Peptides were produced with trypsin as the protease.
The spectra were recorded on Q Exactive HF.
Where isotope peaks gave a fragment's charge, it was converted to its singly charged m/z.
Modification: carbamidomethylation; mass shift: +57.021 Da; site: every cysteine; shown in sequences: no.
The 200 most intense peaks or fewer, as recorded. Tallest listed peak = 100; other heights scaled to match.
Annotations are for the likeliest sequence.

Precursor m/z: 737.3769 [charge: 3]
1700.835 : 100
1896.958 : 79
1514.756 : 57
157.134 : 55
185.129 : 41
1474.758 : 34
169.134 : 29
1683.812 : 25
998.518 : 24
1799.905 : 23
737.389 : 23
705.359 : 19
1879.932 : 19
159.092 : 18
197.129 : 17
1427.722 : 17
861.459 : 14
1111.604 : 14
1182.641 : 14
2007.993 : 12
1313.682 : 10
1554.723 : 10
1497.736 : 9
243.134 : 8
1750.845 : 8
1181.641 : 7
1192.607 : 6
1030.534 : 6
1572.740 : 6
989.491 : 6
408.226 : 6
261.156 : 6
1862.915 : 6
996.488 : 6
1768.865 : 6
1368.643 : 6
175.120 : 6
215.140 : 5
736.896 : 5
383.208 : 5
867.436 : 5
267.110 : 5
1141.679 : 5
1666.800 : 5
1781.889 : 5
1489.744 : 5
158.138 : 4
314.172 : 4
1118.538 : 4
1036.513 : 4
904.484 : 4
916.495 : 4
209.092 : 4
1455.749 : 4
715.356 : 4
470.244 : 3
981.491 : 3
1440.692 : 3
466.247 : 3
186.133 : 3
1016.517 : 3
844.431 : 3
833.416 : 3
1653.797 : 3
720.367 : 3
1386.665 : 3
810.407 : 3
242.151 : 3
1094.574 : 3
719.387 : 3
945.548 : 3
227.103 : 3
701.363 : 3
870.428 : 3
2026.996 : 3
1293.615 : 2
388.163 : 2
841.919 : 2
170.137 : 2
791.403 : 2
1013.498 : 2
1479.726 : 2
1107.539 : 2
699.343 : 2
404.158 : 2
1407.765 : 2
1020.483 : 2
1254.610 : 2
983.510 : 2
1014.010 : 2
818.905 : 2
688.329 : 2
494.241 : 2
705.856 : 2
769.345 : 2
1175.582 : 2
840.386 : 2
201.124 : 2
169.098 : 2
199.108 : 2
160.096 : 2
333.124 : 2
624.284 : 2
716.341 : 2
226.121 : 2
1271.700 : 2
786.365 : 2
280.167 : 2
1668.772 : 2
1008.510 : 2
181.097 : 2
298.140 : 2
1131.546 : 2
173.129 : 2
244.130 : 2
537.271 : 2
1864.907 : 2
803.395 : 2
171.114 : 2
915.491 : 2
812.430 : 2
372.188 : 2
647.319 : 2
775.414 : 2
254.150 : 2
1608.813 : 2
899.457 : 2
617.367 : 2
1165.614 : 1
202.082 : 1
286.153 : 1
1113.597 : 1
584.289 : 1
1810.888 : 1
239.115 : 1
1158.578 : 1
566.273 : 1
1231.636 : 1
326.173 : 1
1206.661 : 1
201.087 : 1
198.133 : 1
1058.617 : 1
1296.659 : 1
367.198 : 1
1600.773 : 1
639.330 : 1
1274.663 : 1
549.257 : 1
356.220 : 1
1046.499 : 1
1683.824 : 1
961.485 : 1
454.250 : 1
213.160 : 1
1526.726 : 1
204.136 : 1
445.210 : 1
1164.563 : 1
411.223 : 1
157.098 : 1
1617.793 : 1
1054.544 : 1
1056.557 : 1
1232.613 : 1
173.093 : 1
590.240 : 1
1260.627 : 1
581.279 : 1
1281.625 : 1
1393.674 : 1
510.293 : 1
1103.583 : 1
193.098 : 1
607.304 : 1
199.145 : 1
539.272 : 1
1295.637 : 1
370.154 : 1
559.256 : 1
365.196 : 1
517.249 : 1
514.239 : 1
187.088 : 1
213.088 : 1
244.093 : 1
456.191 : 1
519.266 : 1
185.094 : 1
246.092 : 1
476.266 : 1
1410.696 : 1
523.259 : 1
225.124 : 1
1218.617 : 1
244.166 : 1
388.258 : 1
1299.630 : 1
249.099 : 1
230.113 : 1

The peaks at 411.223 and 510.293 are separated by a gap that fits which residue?
The gap comes to 99.070. The residue that fits is valine (V), residue mass 99.068.

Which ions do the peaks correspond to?
261.156: y2 +NK
408.226: y3 +F
537.271: y4 +E
705.359: y6 +PA
861.459: y7 +R
998.518: y8 +H
1111.604: y9 +L
1182.641: y10 +A
1313.682: y11 +M
1427.722: y12 +N
1514.756: y13 +S
1700.835: y14 +W
1799.905: y15 +V
1896.958: y16 +P
1013.498: y17^2 +E
185.129: b2 +AL
314.172: b3 +E
411.223: b4 +P
510.293: b5 +V
244.130: y2-NH3
688.329: y6-NH3
844.431: y7-NH3
981.491: y8-NH3
1094.574: y9-NH3
1165.614: y10-NH3
1296.659: y11-NH3
1410.696: y12-NH3
1497.736: y13-NH3
1683.812: y14-NH3
841.919: y14-H2O^2
1781.889: y15-H2O
1879.932: y16-NH3
2007.993: y17-H2O
157.134: a2
169.098: internal PA
169.134: internal PV-CO
173.093: internal AE-CO
197.129: internal PV
199.108: internal EP-CO
201.087: internal AE
202.082: internal SN
209.092: internal EP-H2O
215.140: internal LE-CO
225.124: internal LE-H2O
227.103: internal EP
243.134: internal LE
246.092: internal NM
286.153: internal VW
298.140: internal PAE
326.173: internal EPV
333.124: internal SNM
370.154: internal WSN-H2O
383.208: internal PVW
388.163: internal WSN
404.158: internal SNMA
445.210: internal PAEF
470.244: internal PVWS
559.256: internal PAEFN
159.092: W immonium
158.138: a2+i
160.096: W immonium+i
170.137: internal PV-CO+i
186.133: b2+i
198.133: internal PV+i

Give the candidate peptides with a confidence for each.
ALEPVWSNMALHRPAEFNK - high

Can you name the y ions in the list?
y2, y3, y4, y6, y7, y8, y9, y10, y11, y12, y13, y14, y15, y16 and y17.

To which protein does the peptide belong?
Coproheme decarboxylase (cld, A0ABY3YWL2), residues 107 to 125.